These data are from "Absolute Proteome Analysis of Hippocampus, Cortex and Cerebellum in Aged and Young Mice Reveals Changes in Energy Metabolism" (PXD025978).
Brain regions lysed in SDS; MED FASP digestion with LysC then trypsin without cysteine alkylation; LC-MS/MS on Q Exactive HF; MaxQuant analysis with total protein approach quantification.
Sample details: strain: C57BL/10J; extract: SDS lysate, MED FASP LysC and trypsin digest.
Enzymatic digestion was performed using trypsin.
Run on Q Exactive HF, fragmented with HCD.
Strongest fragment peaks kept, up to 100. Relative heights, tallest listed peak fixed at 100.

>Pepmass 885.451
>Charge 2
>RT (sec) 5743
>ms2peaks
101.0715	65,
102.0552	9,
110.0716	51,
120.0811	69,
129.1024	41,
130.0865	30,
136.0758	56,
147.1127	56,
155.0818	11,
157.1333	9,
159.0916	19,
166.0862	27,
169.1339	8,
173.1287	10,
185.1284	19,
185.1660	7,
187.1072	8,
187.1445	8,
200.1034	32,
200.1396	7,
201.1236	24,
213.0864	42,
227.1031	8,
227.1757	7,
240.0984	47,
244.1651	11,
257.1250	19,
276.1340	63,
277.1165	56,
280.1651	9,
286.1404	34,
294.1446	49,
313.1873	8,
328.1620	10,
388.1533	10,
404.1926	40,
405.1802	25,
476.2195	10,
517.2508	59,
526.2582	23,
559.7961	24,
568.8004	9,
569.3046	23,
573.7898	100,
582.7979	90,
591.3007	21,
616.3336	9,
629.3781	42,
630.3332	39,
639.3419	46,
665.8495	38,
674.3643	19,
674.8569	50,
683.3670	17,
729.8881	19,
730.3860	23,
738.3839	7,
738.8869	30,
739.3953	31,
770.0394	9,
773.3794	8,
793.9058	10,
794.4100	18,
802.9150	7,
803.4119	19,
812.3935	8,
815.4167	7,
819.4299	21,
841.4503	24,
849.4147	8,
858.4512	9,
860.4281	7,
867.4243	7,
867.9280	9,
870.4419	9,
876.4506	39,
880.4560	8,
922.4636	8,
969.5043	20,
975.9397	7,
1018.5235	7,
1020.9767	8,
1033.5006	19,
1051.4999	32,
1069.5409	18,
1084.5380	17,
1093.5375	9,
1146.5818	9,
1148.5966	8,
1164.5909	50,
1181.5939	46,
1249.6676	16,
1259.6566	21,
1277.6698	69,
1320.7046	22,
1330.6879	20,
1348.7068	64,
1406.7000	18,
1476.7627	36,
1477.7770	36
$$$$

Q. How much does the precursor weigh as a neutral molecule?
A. The expression (m/z − 1.00728) × 2 evaluates to 1768.887 Da.

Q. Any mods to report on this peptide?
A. No modifications to list.

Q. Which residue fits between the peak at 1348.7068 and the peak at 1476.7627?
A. Gap 128.0559: glutamine (Q), residue mass 128.0586.

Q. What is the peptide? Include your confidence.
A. EPVSRHLCELLAQQF
ID confidence: very likely
Other contenders: -

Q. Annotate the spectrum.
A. y1 = 166.0862; y2 = 294.1446; b2 = 227.1031; b5 = 569.3046; b8 = 922.4636; b9 = 1051.4999; b9++ = 526.2582; b10 = 1164.5909; b10++ = 582.7979; b11 = 1277.6698; b11++ = 639.3419; b12 = 1348.7068; b12++ = 674.8569; b13 = 1476.7627; b13++ = 738.8869; b14++ = 802.9150; y2-H2O = 276.1340; y2-NH3 = 277.1165; y3-H2O = 404.1926; y3-NH3 = 405.1802; y4-NH3 = 476.2195; b9-H2O = 1033.5006; b9-H2O++ = 517.2508; b10-H2O = 1146.5818; b10-H2O++ = 573.7898; b11-H2O = 1259.6566; b11-H2O++ = 630.3332; b12-H2O = 1330.6879; b12-H2O++ = 665.8495; b13-H2O++ = 729.8881; b14-H2O++ = 793.9058; b14-NH3++ = 794.4100; a1 = 102.0552; a11 = 1249.6676; a12 = 1320.7046; p-H2O++ = 876.4506; int. LA-CO = 157.1333; int. LA = 185.1284; int. VS = 187.1072; int. AQ = 200.1034; int. LL = 227.1757; int. QQ = 257.1250; int. LAQ = 313.1873; int. AQQ = 328.1620; imm. Q = 101.0715; imm. H = 110.0716; imm. F = 120.0811; b13-H2O++ isotope = 730.3860; b13++ isotope = 739.3953; b13 isotope = 1477.7770